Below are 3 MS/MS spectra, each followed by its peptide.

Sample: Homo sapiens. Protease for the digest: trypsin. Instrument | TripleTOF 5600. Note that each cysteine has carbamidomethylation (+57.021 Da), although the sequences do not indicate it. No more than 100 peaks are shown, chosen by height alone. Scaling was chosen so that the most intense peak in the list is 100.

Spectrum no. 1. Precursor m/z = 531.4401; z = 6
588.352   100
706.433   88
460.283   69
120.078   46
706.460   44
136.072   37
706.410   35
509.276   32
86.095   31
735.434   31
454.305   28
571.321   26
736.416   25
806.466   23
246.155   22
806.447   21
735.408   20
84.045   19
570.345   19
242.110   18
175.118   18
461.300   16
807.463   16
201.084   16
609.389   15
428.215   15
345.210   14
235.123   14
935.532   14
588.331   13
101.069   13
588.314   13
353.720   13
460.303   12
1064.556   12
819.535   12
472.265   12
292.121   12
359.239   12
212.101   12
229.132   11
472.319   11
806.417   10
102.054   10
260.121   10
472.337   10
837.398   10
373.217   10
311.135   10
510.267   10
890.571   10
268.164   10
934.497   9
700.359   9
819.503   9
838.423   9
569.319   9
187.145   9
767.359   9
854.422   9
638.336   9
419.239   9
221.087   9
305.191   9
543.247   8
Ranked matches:
1) TTGIVMDSGDGVTHTVPIYEGYALPHAILR: 90%
Elemental formula: C142H223N37O44S; Monoisotopic mass: 3182.6070 Da; Intensity explained: 30%
Marked peaks: imm E-H2O at 84.045, imm L/I at 86.095, imm E at 102.054, imm Y at 136.072, y1 at 175.118, b3-H2O at 242.110, b3 at 260.121, y5(2+) at 305.191, y6-NH3(2+) at 345.210, y6(2+) at 353.720, internal ALPH at 419.239, y4 at 472.319, y15(3+) at 571.321, y5 at 609.389, y6 at 706.433, y20(3+) at 736.416, y7 at 819.535, y8 at 890.571

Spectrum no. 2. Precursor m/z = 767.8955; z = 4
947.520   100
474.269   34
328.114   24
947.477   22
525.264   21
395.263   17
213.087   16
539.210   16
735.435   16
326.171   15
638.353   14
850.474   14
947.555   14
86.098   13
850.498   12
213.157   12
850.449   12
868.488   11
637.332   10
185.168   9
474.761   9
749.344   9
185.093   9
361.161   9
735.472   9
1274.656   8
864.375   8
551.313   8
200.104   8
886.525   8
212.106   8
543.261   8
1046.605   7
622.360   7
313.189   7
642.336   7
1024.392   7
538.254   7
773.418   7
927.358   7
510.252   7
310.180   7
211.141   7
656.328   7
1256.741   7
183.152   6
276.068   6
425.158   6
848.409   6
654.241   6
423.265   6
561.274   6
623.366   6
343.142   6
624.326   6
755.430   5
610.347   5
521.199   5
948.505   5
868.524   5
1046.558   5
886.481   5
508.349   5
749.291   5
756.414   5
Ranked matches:
1) VLLSICSLLCDPNPDDPLVPDIAQIYK: 90%
Elemental formula: C137H222N32O43S2; Monoisotopic mass: 3067.5610 Da; Intensity explained: 62%
Marked peaks: imm L/I at 86.098, internal DP-CO at 185.093, a2 at 185.168, internal AQ at 200.104, internal PN at 212.106, internal DP at 213.087, b2 at 213.157, internal CD at 276.068, y2 at 310.180, internal IAQ at 313.189, internal DPL at 326.171, internal PDD at 328.114, b4-H2O at 395.263, y3 at 423.265, y8(2+) at 474.269, b5-H2O at 508.349, internal PDDPL at 538.254, internal PNPDD at 539.210, y4 at 551.313, y5 at 622.360, y5 13C at 623.366, internal PDIAQI at 638.353, y6 at 735.435, b7-H2O at 755.430, b7 at 773.418, y7 at 850.474, b8-H2O at 868.488, b8 at 886.525, y8 at 947.520, y9 at 1046.605, y11 at 1256.741, b11 at 1274.656

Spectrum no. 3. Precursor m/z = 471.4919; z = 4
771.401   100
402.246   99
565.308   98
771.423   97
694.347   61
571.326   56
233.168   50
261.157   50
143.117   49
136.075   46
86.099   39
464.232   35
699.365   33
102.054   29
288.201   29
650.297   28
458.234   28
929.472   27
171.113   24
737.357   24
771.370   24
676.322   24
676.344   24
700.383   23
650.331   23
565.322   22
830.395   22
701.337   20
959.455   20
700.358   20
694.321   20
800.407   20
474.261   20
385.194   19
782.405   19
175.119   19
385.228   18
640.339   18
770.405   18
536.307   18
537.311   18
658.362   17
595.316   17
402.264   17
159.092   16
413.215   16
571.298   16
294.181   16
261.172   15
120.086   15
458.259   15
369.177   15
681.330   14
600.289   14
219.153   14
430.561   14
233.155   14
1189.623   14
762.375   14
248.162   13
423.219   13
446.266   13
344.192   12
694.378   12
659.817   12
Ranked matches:
1) IFVGGIKEDTEEYNLR: 90%
Elemental formula: C84H131N21O28; Monoisotopic mass: 1881.9472 Da; Intensity explained: 34%
Marked peaks: imm L/I at 86.099, imm E at 102.054, imm Y at 136.075, y1 at 175.119, a2 at 233.168, b2 at 261.157, y2 at 288.201, y3 at 402.246, y4 at 565.308, b11(2+) at 595.316, b12(2+) at 659.817, y5-H2O at 676.344, y5 at 694.347, y13(2+) at 762.375, b11 at 1189.623